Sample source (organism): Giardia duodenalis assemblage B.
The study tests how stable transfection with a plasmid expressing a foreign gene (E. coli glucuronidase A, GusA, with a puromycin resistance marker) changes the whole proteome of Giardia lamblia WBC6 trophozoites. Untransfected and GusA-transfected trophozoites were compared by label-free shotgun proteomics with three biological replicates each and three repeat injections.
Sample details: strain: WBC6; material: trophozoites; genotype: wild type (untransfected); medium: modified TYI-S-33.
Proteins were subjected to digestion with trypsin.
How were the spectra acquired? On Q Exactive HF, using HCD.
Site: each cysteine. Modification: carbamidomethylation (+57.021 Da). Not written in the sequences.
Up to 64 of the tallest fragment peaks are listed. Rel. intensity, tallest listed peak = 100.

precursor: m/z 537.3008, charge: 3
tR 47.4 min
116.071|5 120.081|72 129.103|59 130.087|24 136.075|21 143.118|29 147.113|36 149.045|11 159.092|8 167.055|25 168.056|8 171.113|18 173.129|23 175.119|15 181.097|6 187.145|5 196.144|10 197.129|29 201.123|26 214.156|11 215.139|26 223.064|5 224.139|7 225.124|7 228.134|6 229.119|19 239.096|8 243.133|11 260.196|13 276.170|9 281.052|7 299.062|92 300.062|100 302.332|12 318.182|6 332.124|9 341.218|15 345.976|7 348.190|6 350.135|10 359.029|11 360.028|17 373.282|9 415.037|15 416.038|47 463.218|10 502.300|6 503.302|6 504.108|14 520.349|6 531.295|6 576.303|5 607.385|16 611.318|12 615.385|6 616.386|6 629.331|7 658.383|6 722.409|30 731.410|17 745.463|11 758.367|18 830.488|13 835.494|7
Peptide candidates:
  QLFKEEIDSFLIK - 0.99
Monoisotopic mass: 1608.8763 Da
From protein: Uncharacterized protein (QR46_2888, A0A132NSS6)
Protein positions: 499-511
Organism: Giardia duodenalis
Observed mass: 1608.881 Da
Fragment ions:
m/z 147.113: y1 +K
m/z 260.196: y2 +I
m/z 373.282: y3 +L
m/z 187.145: y3 2+
m/z 520.349: y4 +F
m/z 607.385: y5 +S
m/z 722.409: y6 +D
m/z 835.494: y7 +I
m/z 129.103: y1-H2O
m/z 130.087: y1-NH3
m/z 224.139: b2-H2O
m/z 225.124: b2-NH3
m/z 629.331: b5-NH3
m/z 758.367: b6-NH3
m/z 214.156: a2
m/z 531.295: p-H2O 3+
m/z 332.124: internal DSF-H2O
m/z 348.190: internal SFL
m/z 350.135: internal DSF
m/z 463.218: internal IDSF
m/z 120.081: immonium F